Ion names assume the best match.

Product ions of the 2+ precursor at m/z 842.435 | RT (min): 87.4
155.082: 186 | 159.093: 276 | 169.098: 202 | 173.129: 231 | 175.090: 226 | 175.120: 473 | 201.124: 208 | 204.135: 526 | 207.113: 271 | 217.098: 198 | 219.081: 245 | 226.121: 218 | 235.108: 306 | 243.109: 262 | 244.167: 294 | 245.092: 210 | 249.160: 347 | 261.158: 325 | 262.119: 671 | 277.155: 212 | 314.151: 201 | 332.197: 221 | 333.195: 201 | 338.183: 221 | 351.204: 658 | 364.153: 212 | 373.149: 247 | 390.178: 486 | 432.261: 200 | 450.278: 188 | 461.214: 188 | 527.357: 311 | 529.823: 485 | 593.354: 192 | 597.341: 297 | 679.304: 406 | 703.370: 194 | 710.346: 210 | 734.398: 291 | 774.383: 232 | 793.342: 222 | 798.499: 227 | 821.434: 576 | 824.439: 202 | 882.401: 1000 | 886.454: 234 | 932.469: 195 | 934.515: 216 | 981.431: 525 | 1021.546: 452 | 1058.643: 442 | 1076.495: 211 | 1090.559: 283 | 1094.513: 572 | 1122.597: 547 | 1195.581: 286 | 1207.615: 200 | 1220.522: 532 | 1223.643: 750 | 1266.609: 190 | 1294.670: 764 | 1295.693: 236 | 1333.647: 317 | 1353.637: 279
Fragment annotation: 204.135 = y2 | 351.204 = y3 | 450.278 = y4 | 597.341 = y5 | 734.398 = y6 | 821.434 = y7 | 934.515 = y8 | 1021.546 = y9 | 1122.597 = y10 | 1223.643 = y11 | 1294.670 = y12 | 262.119 = b2 | 390.178 = b3 | 461.214 = b4 | 1333.647 = b12 | 333.195 = y3-H2O | 432.261 = y4-H2O | 245.092 = b2-NH3 | 373.149 = b3-NH3 | 338.183 = int(ISH)
Suggested sequence: FNQATTSISHFVFGK
Match confidence: 90%
Modified residues: none; Calculated monoisotopic mass: 1682.8417 Da; Matched intensity: 38%; Cleavages seen: 12 of 14; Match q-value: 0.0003; Measured neutral mass: 1682.855 Da

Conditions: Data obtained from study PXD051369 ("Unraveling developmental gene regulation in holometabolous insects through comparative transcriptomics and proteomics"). In terms of species, the sample is from Bombyx mori. Recorded for this sample: material: whole animal; time: pupa, day 3 post-pupation; stage: pupa. Proteolysis: trypsin. Precursors were fragmented using HCD; instrument: Orbitrap Exploris 480.